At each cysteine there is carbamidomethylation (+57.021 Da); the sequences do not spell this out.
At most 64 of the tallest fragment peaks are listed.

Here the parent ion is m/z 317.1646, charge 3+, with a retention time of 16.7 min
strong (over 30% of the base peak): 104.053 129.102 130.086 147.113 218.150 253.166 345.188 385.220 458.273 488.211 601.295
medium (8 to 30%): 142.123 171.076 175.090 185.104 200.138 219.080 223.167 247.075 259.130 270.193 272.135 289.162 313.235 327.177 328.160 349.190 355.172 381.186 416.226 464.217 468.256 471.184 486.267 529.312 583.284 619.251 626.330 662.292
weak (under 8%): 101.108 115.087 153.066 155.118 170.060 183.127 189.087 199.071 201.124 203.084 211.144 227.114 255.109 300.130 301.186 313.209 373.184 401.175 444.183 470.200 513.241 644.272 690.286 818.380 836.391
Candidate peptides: {"IRDTDMAK": "secure, 99%"}
Modified residues: none
Formula: C38H68N12O14S
Intensity explained: 71%
Backbone bonds with an ion: 7 of 7
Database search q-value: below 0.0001
Neutral mass: 948.472 Da
Ions assigned: 101.108 Imm-K, 104.053 Imm-M, 129.102 y1-18, 130.086 y1-17, 147.113 y1, 175.090 int. MA-28, 200.138 y2-18, 201.124 y2-17, 203.084 int. MA, 218.150 y2, 219.080 int. DM-28, 247.075 int. DM, 253.166 b2-17, 270.193 b2, 272.135 int. RD, 349.190 y3, 355.172 int. RDT-18, 373.184 int. RDT, 385.220 b3, 458.273 a4, 464.217 y4, 468.256 b4-18, 486.267 b4, 488.211 int. RDTD, 583.284 b5-18, 601.295 b5, 818.380 y7-18, 836.391 y7

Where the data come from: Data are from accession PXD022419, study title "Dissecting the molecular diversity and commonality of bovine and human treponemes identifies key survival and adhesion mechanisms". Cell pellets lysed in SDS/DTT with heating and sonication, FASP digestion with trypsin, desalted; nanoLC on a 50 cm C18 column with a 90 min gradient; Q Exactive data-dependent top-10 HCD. The digest was prepared with trypsin. MS used: Q Exactive.